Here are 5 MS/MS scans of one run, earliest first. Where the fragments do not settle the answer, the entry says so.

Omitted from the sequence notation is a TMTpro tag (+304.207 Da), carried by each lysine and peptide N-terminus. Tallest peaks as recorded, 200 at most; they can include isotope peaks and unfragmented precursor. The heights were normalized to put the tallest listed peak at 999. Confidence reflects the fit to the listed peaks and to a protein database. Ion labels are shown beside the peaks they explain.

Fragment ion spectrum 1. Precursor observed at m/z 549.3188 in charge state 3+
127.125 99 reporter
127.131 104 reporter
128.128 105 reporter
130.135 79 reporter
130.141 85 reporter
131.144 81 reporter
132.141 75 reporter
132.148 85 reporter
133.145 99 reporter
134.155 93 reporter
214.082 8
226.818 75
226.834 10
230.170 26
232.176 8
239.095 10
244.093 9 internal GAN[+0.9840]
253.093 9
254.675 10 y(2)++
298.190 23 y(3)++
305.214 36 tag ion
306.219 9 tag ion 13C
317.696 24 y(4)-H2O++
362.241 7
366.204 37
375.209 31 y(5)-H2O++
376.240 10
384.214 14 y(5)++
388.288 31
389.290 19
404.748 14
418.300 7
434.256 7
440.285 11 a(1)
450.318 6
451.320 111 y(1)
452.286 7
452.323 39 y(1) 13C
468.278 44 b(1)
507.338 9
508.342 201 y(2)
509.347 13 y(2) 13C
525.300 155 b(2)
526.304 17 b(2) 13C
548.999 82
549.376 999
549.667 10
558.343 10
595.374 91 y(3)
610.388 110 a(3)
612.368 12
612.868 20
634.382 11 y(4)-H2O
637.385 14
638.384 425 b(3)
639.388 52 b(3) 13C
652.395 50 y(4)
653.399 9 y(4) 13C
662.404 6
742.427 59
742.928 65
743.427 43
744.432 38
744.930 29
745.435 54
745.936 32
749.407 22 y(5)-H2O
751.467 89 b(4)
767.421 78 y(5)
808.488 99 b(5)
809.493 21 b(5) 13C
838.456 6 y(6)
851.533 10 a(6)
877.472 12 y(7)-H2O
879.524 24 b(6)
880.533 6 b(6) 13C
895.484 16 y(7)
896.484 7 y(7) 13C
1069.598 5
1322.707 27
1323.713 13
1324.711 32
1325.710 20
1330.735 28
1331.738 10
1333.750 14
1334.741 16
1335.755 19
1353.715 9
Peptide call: YGLIGAN[+0.9840]GSGK (almost certain)

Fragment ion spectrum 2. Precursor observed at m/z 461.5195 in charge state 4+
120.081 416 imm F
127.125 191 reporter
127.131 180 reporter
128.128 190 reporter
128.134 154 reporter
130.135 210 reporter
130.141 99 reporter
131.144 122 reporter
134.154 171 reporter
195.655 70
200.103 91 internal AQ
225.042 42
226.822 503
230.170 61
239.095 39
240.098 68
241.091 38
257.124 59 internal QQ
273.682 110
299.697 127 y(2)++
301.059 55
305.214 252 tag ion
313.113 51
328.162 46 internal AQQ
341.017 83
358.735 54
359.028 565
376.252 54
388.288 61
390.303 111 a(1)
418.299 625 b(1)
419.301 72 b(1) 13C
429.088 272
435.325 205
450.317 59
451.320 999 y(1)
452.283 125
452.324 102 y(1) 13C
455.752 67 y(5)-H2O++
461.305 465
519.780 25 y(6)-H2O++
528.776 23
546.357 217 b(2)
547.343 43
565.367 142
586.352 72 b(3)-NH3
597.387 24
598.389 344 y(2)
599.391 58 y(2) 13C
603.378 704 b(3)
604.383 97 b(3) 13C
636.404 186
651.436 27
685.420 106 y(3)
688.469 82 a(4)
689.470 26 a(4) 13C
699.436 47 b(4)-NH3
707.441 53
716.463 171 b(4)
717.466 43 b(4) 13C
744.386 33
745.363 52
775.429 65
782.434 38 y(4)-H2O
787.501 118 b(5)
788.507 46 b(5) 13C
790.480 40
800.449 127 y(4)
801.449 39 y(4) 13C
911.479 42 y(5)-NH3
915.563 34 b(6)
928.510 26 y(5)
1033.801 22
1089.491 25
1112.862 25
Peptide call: LQGIAQQN[+0.9840]SFK (almost certain)

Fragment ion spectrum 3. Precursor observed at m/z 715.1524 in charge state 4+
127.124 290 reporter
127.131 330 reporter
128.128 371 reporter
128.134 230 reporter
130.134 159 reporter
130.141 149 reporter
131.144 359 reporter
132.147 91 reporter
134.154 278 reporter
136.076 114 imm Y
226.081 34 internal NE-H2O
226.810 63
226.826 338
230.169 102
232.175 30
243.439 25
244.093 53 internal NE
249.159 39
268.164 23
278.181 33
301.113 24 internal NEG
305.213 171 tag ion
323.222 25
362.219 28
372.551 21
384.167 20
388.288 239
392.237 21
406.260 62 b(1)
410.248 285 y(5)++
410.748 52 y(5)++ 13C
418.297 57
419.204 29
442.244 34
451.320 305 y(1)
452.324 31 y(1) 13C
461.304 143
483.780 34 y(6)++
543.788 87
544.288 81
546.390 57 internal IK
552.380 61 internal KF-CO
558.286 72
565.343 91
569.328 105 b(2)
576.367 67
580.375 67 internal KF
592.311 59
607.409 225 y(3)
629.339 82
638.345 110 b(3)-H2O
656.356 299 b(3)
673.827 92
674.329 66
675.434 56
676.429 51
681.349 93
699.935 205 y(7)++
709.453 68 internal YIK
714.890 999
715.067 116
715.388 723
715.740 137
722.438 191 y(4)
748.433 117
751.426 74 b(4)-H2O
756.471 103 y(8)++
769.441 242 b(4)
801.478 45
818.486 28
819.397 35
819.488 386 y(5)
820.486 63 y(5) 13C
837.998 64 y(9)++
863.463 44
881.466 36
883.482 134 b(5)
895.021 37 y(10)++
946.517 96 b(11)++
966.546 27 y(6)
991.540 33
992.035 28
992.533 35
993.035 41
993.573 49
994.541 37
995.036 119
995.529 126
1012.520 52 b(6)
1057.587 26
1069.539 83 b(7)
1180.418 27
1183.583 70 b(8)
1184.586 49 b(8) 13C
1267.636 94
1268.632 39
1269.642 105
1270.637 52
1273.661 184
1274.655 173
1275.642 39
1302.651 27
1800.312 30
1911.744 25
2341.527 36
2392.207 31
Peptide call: TYSINEGNYIKFPN[+0.9840]GVK (almost certain)

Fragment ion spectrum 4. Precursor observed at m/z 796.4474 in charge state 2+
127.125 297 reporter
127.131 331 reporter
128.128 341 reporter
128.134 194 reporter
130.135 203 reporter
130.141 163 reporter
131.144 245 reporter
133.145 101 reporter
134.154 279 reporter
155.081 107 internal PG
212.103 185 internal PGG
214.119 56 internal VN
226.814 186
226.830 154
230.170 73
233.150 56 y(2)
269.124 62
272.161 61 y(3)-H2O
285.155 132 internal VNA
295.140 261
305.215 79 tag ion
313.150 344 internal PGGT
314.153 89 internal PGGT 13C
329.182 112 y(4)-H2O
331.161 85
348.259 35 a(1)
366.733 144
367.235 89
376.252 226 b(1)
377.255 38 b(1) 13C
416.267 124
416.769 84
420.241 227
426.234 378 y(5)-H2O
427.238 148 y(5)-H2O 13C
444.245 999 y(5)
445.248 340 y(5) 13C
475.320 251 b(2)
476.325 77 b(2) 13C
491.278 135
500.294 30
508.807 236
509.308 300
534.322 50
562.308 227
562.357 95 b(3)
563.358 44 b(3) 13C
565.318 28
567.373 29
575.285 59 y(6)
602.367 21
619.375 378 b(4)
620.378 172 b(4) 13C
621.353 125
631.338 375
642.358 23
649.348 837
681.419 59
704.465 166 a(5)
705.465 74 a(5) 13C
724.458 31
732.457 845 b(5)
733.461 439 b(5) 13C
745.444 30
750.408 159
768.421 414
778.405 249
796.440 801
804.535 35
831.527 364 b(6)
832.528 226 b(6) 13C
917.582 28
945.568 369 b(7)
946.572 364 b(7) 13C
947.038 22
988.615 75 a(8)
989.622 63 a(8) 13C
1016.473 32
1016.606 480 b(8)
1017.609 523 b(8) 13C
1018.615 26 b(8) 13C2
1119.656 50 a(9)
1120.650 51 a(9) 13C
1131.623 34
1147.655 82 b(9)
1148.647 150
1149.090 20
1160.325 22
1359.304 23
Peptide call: AVSGLVNAMPGGTI picked at isotope +1 (almost certain)

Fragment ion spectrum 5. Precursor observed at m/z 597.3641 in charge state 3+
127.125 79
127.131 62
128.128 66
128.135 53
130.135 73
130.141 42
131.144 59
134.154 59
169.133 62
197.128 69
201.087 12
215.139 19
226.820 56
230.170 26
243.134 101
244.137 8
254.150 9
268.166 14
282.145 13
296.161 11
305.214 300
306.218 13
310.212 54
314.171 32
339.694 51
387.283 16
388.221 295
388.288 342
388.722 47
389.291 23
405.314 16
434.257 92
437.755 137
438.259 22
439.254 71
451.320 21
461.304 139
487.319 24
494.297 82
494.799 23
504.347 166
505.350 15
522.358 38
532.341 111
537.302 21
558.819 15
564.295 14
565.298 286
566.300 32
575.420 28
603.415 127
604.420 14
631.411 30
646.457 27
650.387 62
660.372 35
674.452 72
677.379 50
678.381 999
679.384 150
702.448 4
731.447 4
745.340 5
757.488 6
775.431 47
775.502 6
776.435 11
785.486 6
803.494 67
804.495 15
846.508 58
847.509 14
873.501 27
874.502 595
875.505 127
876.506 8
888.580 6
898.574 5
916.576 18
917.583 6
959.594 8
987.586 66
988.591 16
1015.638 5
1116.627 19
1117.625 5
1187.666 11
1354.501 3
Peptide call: unknown

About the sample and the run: The enzyme used for digestion was trypsin. Mass spectrometer used: Orbitrap Fusion Lumos.